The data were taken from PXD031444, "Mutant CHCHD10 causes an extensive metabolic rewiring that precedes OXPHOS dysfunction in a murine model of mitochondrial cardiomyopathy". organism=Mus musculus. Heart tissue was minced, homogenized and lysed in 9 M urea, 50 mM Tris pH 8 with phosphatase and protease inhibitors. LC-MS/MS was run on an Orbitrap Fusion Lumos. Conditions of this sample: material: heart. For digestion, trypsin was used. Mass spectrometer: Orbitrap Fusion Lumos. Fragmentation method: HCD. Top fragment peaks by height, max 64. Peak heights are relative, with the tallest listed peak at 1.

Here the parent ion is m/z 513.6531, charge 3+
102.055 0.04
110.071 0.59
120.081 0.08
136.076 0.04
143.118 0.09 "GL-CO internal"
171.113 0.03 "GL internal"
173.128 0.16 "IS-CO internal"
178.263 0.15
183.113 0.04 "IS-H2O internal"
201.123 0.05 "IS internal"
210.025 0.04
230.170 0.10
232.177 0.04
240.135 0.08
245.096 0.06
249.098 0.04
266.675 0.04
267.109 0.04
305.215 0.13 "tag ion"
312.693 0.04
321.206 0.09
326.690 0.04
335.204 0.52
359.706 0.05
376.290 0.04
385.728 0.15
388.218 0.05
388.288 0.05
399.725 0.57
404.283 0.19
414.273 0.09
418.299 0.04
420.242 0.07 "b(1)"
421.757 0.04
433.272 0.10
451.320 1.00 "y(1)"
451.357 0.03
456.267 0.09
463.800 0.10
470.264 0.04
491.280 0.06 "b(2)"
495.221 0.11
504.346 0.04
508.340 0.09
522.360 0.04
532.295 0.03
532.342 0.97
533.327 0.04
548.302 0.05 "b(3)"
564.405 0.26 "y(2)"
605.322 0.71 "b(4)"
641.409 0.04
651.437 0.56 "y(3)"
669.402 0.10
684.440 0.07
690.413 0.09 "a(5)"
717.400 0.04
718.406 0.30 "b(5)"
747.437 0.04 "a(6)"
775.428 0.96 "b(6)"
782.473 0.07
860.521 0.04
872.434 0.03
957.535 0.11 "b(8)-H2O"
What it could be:
1. [TMTpro]-DAGGLGISIK[TMTpro] [0.99]
Mass error: +3.2 ppm | Share of listed intensity explained: 47% | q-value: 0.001 | Protein match: Alpha-1-syntrophin (Snta1, Q61234) | Residues: 88-97 | Protein's organism: Mus musculus | Measured neutral mass: 1537.937 Da | Specificity: one end was not made by the enzyme